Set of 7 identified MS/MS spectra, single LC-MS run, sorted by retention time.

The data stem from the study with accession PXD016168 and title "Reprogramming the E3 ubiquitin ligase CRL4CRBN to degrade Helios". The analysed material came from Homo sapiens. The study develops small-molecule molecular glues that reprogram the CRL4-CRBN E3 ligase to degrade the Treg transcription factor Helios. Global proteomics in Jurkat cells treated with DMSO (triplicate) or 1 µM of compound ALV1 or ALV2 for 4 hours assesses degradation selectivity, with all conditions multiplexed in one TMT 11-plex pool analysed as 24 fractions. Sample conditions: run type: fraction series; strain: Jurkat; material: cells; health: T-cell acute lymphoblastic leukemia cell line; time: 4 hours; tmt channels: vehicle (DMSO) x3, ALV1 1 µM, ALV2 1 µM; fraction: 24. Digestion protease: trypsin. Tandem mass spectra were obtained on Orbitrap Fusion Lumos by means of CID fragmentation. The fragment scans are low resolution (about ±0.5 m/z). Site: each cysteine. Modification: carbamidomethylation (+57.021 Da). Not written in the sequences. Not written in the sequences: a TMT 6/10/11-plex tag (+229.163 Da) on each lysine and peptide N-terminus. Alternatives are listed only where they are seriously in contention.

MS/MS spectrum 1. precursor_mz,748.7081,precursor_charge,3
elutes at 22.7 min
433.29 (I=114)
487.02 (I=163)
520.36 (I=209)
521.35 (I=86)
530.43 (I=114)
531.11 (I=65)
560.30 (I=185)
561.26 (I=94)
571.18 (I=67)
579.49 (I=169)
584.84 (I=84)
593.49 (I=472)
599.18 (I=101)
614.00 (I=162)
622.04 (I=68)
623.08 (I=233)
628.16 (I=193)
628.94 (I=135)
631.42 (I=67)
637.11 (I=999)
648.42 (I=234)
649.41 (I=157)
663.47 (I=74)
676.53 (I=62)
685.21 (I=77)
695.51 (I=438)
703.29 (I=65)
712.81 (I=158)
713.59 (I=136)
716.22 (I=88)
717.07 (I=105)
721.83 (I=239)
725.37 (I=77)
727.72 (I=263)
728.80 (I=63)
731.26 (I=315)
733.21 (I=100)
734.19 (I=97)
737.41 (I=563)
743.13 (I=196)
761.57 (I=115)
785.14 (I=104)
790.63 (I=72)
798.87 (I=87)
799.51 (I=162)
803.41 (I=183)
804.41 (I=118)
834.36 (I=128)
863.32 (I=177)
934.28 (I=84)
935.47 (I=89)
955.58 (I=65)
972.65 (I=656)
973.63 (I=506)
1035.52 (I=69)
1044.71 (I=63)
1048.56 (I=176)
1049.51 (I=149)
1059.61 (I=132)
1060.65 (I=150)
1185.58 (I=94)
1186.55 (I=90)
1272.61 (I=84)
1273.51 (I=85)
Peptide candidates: {"QSDQDMNHSPNIQSGK": "confident, 99%"}
Peak identities: 433.29: y2 | 487.02: y7++ | 520.36: y3 | 521.35: y3 iso1 | 530.43: y8++ | 560.30: b3 | 593.49: b8++ | 599.18: y9++ | 631.42: y4-NH3 | 637.11: b9++ | 648.42: y4 | 676.53: b10-H2O++ | 685.21: b10++ | 761.57: y5 | 798.87: b12++ | 803.41: b5 | 804.41: b5 iso1 | 955.58: y7-NH3 | 972.65: y7 | 973.63: y7 iso1 | 1048.56: b7 | 1049.51: b7 iso1 | 1059.61: y8 | 1185.58: b8 | 1272.61: b9

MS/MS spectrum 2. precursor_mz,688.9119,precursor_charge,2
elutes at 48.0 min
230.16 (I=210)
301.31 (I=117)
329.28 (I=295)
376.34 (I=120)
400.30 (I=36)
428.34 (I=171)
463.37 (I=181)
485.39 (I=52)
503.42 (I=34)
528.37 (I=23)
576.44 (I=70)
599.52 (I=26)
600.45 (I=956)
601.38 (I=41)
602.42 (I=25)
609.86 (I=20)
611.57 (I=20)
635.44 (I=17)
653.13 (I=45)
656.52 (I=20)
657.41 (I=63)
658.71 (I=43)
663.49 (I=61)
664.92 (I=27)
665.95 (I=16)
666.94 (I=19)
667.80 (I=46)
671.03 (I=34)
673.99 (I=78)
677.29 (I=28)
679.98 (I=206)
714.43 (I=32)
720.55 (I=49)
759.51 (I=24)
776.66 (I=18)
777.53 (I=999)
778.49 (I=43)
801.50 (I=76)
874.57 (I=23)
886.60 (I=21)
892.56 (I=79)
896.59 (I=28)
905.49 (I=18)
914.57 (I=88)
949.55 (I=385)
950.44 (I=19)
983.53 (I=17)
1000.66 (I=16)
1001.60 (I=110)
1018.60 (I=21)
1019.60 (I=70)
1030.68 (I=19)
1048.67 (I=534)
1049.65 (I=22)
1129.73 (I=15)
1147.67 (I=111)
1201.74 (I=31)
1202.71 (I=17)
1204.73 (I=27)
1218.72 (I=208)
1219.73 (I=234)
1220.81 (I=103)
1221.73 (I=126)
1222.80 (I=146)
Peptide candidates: {"VVGDGGSISK": "confident, 99%"}
Peak identities: 301.31: a1 | 329.28: b1 | 376.34: y1 | 400.30: a2 | 428.34: b2 | 463.37: y2 | 485.39: b3 | 576.44: y3 | 600.45: b4 | 601.38: b4 iso1 | 657.41: b5 | 663.49: y4 | 679.98: parent-H2O++ | 714.43: b6 | 720.55: y5 | 759.51: y6-H2O | 777.53: y6 | 778.49: y6 iso1 | 801.50: b7 | 874.57: y7-H2O | 886.60: a8 | 892.56: y7 | 896.59: b8-H2O | 914.57: b8 | 949.55: y8 | 950.44: y8 iso1 | 1001.60: b9 | 1030.68: y9-H2O | 1048.67: y9 | 1049.65: y9 iso1

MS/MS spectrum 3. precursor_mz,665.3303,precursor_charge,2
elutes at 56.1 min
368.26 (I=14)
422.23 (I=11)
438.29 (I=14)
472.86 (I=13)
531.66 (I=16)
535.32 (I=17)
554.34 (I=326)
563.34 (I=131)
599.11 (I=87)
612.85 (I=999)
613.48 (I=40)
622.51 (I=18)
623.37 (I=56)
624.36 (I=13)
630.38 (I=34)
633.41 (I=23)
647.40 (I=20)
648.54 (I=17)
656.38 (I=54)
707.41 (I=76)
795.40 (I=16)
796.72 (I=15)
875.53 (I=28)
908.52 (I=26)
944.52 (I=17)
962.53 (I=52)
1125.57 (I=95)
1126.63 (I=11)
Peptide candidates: {"YGEQPASYVS": "fairly confident, 90%"}
Peak identities: 368.26: y3 | 623.37: y6 | 624.36: y6 iso1 | 656.38: parent-H2O++ | 707.41: b4 | 875.53: b6 | 944.52: b7-H2O | 962.53: b7 | 1125.57: b8 | 1126.63: b8 iso1

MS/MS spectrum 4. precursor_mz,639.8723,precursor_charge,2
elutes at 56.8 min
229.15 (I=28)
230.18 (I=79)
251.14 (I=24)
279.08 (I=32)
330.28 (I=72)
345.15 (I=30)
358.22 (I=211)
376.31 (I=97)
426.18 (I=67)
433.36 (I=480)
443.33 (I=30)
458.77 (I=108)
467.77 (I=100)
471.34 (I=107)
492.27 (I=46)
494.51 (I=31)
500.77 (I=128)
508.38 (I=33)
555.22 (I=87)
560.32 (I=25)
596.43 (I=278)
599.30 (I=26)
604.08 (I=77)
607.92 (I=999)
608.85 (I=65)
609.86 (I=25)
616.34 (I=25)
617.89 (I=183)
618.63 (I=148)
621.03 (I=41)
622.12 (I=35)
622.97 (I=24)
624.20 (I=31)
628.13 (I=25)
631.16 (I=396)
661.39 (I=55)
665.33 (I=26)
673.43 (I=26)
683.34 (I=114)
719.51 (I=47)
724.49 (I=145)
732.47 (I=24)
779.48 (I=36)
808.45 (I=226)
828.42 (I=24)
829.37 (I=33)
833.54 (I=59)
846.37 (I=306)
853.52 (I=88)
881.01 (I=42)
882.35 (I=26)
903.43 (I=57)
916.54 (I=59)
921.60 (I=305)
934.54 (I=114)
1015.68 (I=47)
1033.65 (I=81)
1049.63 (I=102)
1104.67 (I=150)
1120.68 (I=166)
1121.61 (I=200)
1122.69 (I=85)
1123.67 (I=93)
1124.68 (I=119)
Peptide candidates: {"QIFTNTVAR": "confident, 99%"}
Peak identities: 229.15: y2-NH3 | 330.28: a1 | 345.15: y3 | 358.22: b1 | 443.33: a2 | 471.34: b2 | 560.32: y5 | 631.16: parent-H2O++ | 661.39: y6 | 719.51: b4 | 808.45: y7 | 833.54: b5 | 903.43: y8-H2O | 916.54: b6-H2O | 921.60: y8 | 934.54: b6 | 1015.68: b7-H2O | 1033.65: b7 | 1104.67: b8

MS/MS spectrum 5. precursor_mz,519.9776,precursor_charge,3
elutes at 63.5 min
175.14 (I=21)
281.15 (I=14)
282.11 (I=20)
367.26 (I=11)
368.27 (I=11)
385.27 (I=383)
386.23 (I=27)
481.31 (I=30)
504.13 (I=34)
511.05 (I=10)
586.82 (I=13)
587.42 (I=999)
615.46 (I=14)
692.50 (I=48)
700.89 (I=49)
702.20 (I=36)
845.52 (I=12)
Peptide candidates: {"VSMGKPDPLR": "fairly confident, 90%"}
Peak identities: 175.14: y1 | 385.27: y3 | 386.23: y3 iso1 | 481.31: b5++ | 587.42: b7++ | 692.50: b9++

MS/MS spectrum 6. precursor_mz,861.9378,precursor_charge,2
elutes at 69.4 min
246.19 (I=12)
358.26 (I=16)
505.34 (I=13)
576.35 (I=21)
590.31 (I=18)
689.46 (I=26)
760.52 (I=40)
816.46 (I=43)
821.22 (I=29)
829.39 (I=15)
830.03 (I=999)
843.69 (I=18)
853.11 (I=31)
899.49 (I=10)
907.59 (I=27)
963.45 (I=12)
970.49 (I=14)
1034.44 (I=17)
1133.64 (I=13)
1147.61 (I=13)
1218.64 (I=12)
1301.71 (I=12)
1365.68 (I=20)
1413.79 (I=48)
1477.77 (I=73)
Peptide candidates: {"QFALAM(+15.99)PEATGDAR": "confident, 99%"}
Peak identities: 246.19: y2 | 358.26: b1 | 505.34: b2 | 576.35: b3 | 590.31: y6 | 689.46: b4 | 760.52: b5 | 816.46: y8 | 853.11: parent-H2O++ | 907.59: b6 | 1133.64: b8 | 1477.77: b12

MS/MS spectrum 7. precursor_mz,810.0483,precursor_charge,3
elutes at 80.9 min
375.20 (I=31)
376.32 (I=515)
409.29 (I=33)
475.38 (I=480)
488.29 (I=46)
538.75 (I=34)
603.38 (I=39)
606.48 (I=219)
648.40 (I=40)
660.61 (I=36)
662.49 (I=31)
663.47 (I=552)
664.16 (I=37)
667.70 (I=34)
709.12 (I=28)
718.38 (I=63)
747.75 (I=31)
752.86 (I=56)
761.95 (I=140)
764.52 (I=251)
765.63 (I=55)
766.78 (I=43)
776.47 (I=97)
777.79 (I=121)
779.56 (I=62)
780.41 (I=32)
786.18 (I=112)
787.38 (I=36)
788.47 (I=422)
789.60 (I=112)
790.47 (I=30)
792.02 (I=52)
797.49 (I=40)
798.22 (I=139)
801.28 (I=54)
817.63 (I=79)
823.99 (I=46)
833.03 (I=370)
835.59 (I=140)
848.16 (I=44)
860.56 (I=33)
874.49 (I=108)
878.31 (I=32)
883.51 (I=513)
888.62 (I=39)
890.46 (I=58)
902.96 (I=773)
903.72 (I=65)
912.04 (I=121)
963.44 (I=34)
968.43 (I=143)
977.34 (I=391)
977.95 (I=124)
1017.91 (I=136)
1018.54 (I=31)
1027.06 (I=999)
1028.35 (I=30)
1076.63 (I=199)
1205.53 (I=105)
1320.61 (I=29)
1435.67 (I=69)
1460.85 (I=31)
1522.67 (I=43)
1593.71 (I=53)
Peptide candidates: {"GSNCQGGWEDDSAATGMVK": "confident, 99%"}
Peak identities: 376.32: y1 | 475.38: y2 | 488.29: b3 | 606.48: y3 | 648.40: b4 | 663.47: y4 | 718.38: b11++ | 752.86: b12-H2O++ | 761.95: b12++ | 764.52: y5 | 765.63: y5 iso1 | 776.47: b5 | 788.47: b13-H2O++ | 797.49: b13++ | 798.22: y13++ | 817.63: y6-H2O | 823.99: b14-H2O++ | 833.03: b14++ | 835.59: y6 | 874.49: b15-H2O++ | 883.51: b15++ | 888.62: y7-H2O | 890.46: b7 | 902.96: b16-H2O++ | 912.04: b16++ | 968.43: b17-H2O++ | 977.34: b17++ | 1017.91: b18-H2O++ | 1027.06: b18++ | 1076.63: b8 | 1205.53: b9 | 1320.61: b10 | 1435.67: b11 | 1522.67: b12 | 1593.71: b13